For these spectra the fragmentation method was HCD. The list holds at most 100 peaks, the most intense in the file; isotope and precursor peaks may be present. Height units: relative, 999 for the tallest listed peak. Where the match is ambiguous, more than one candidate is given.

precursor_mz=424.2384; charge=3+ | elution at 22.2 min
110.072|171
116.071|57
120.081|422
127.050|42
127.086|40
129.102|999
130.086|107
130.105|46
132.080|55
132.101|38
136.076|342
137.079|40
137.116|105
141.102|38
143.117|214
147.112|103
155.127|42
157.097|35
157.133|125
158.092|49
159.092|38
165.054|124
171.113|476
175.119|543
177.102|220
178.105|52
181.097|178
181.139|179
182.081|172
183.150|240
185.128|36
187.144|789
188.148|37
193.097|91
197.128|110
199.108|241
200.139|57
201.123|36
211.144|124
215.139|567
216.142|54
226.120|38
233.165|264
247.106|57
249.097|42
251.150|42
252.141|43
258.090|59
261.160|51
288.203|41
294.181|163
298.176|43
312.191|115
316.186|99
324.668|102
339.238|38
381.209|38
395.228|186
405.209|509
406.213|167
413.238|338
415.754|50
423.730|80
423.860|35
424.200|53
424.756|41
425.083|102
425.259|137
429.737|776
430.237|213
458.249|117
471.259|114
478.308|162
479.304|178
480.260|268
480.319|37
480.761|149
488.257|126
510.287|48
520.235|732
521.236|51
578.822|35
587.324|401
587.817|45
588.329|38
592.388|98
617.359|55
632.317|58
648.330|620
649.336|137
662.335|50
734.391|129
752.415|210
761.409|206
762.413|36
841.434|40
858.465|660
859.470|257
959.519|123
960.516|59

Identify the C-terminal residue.
R, that is, arginine.

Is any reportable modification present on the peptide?
No reportable modification.

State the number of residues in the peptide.
Its length is 11 residues.

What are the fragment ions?
158.092 y1-NH3, 171.113 a2, 175.119 y1, 181.097 b2-H2O, 183.150 internal PL-CO, 187.144 internal TL-CO, 188.148 internal TL-CO+i, 197.128 internal TL-H2O, 199.108 b2, 211.144 internal PL, 215.139 internal TL, 216.142 internal TL+i, 294.181 b3-H2O, 298.176 internal TLT-H2O, 312.191 b3, 316.186 internal TLT, 324.668 y5^2, 339.238 internal PLK, 381.209 y6^2, 395.228 b4-H2O, 405.209 y3, 406.213 y3+i, 413.238 b4, 429.737 y7^2, 430.237 y7^2+i, 471.259 y8-H2O^2, 480.260 y8^2, 480.761 y8^2+i, 510.287 b5, 520.235 y4, 521.236 y4+i, 587.324 y10^2, 648.330 y5, 649.336 y5+i, 761.409 y6, 762.413 y6+i, 841.434 y7-NH3, 858.465 y7, 859.470 y7+i, 959.519 y8, 960.516 y8+i

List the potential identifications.
PTLTPLKDTER
Assignment confidence: 0.99

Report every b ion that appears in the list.
b2, b3, b4 and b5.